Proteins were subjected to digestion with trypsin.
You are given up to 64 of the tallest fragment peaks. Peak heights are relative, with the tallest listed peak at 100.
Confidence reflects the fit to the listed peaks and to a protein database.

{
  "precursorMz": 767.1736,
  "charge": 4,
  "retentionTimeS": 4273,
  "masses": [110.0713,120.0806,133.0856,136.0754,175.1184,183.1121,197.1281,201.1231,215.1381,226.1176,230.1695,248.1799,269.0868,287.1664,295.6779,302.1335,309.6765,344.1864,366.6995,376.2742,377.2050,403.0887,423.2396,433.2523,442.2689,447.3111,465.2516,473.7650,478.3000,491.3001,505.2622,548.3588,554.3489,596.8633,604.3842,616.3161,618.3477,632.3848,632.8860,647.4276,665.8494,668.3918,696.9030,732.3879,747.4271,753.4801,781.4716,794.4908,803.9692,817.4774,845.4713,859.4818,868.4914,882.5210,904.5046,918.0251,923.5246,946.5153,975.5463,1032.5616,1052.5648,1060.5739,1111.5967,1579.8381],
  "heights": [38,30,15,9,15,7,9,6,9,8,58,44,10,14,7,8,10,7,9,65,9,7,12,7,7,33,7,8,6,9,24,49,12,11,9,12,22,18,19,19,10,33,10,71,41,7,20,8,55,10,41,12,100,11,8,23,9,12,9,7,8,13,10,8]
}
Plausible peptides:
- (tmt)-M(ox)QLNITGNNVEITEALREFVTAK(tmt)	99%
PTMs: a TMT 6/10/11-plex tag on the N-terminus, oxidation on M1 and a TMT 6/10/11-plex tag on K23
Theoretical neutral mass: 3064.6633 Da
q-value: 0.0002
Order not shown by the fragments: G7-N9, L16-E18
Fragment assignments: immonium F 120.0806 | VT-H2O internal 183.1121 | IT-H2O internal 197.1281 | VT internal 201.1231 | IT internal 215.1381 | cleaved tag 230.1695 | TEA internal 302.1335 | y1 376.2742 | b1 377.2050 | y2 447.3111 | b2 505.2622 | y3 548.3588 | b3-CH4SO 554.3489 | y8^2 596.8633 | b3 618.3477 | y9^2 632.3848 | y9^2 isotope 632.8860 | y4 647.4276 | b4-CH4SO 668.3918 | y10^2 696.9030 | b4 732.3879 | y11^2 747.4271 | b5-CH4SO 781.4716 | y5 794.4908 | y12^2 803.9692 | a5 817.4774 | b5 845.4713 | y13-H2O^2 859.4818 | y13^2 868.4914 | b6-CH4SO 882.5210 | y14^2 918.0251 | b6 946.5153 | y17^2 1060.5739